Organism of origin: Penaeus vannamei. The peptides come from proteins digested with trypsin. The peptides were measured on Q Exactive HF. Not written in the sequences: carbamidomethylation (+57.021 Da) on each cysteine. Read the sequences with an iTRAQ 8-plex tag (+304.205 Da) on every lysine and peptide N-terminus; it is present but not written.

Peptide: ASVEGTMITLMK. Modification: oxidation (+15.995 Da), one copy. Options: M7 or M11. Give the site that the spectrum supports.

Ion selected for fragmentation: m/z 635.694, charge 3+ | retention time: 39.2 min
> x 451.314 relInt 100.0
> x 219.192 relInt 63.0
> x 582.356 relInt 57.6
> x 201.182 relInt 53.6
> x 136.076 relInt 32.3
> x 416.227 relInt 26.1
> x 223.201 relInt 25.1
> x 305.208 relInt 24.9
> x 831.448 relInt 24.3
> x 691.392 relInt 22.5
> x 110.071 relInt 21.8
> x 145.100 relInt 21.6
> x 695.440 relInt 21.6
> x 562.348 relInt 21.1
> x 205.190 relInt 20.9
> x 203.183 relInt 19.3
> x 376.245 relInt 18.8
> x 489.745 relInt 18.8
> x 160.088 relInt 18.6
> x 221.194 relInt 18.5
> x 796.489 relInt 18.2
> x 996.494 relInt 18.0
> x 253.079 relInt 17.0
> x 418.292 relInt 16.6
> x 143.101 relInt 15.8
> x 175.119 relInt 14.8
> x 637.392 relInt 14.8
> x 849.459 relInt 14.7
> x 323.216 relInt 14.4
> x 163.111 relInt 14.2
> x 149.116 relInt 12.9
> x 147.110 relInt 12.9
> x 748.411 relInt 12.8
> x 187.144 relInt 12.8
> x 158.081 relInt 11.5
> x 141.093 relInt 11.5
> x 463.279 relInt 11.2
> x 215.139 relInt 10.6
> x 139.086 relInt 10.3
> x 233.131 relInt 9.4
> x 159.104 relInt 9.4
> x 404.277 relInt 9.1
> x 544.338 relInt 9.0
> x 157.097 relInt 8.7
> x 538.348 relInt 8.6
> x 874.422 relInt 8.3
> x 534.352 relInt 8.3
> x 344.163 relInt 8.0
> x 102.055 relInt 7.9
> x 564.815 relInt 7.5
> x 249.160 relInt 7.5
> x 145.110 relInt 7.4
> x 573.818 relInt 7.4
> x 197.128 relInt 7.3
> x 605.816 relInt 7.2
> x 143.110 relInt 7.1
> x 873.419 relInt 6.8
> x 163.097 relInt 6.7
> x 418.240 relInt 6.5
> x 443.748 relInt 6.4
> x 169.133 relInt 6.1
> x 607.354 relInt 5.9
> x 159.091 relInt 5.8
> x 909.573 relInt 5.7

Answer: M7 (ASVEGTM[+15.9949]ITLMK). Ion evidence (y2 at 582.356, y3 at 695.440 and y4 at 796.489) fits M7, not M11.

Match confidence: near certain
Assigned peaks:
- y1 +K, 451.314
- y2 +M, 582.356
- y3 +L, 695.440
- y4 +T, 796.489
- y5 +I, 909.573
- b1 +A, 376.245
- b2 +S, 463.279
- b3 +V, 562.348
- b4 +E, 691.392
- b5 +G, 748.411
- b6 +T, 849.459
- b7 +M[+15.9949], 996.494
- b3-H2O, 544.338
- b6-H2O, 831.448
- a3, 534.352
- imm. E, 102.055